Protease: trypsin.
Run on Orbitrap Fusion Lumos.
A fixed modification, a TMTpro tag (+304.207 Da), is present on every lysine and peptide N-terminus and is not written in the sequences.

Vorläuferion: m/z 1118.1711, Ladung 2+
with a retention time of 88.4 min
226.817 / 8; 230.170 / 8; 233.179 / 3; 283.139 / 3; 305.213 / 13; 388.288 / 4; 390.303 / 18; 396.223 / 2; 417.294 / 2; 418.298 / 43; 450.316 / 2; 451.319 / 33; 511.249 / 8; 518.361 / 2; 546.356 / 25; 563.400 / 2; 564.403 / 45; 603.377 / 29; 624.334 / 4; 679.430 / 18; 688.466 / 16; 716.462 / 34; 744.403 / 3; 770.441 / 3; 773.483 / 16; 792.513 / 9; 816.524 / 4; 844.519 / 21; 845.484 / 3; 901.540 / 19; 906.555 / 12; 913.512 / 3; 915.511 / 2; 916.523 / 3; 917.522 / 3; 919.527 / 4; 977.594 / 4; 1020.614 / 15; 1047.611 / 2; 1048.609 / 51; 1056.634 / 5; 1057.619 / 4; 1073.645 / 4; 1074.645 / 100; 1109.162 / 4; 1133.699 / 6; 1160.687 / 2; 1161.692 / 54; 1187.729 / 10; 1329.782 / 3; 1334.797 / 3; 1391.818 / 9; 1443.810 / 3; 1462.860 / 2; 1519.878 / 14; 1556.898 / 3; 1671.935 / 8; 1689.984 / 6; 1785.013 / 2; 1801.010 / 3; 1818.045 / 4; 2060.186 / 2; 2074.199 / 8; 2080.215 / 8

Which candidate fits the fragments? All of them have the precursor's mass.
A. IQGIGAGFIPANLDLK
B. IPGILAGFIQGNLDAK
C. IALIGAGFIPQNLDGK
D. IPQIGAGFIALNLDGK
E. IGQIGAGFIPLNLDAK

It is A, IQGIGAGFIPANLDLK.

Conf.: confident, 99%
Peak identities:
- y1, 451.32
- y2, 564.40
- y3, 679.43
- y4, 792.51
- y5, 906.56
- y6, 977.59
- y7, 1074.65
- y8, 1187.73
- y9, 1334.80
- y10, 1391.82
- y11, 1462.86
- y12, 1519.88
- y14, 1689.98
- y15, 1818.05
- b1, 418.30
- b2, 546.36
- b3, 603.38
- b4, 716.46
- b5, 773.48
- b6, 844.52
- b7, 901.54
- b8, 1048.61
- b9, 1161.69
- b11, 1329.78
- b13, 1556.90
- b14, 1671.94
- b15, 1785.01
- y7-H2O, 1056.63
- y7-NH3, 1057.62
- y15-NH3, 1801.01
- a1, 390.30
- a2, 518.36
- a4, 688.47
- a6, 816.52
- a8, 1020.61
- a9, 1133.70
- p-H2O++, 1109.16
- int PAN, 283.14
- int IPAN, 396.22
- int PANLD, 511.25
- int PANLDL, 624.33
- cleaved tag, 305.21